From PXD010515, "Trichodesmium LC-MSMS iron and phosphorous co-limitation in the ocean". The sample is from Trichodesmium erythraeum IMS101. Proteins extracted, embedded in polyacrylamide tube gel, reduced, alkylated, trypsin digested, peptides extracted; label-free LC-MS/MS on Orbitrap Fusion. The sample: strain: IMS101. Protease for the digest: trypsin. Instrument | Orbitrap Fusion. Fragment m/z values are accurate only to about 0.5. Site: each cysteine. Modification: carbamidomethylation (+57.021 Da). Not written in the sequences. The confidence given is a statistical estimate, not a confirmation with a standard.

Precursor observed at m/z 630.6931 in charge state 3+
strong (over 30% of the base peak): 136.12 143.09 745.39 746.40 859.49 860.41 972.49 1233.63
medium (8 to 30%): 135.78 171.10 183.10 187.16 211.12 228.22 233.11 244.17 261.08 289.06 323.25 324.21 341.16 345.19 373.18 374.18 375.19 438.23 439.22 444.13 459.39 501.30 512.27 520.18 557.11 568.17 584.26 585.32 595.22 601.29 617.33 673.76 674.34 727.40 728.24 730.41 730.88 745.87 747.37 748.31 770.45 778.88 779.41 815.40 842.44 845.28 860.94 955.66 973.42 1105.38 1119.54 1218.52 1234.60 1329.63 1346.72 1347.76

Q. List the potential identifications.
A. GIYPLLNFLNPFRPTK
Posterior probability: 99%
Not ruled out: none

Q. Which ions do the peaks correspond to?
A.
* 345.19 = y3
* 501.30 = y4
* 745.39 = y6
* 859.49 = y7
* 972.49 = y8
* 1119.54 = y9
* 374.18 = y9+++
* 1233.63 = y10
* 617.33 = y10++
* 1346.72 = y11
* 673.76 = y11++
* 730.88 = y12++
* 779.41 = y13++
* 860.94 = y14++
* 171.10 = b2
* 727.40 = y6-H2O
* 842.44 = y7-NH3
* 143.09 = a2
* 136.12 = imm(Y)
* 973.42 = y8 iso1
* 1234.60 = y10 iso1
* 1347.76 = y11 iso1

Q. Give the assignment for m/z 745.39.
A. At m/z 745.39: y6, corresponding to the last 6 residues (PFRPTK), charge 1+.

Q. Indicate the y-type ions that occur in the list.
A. y3, y4, y6, y7, y8, y9, y10, y11, y12, y13 and y14.

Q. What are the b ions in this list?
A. b2.

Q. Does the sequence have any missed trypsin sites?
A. Count: 0.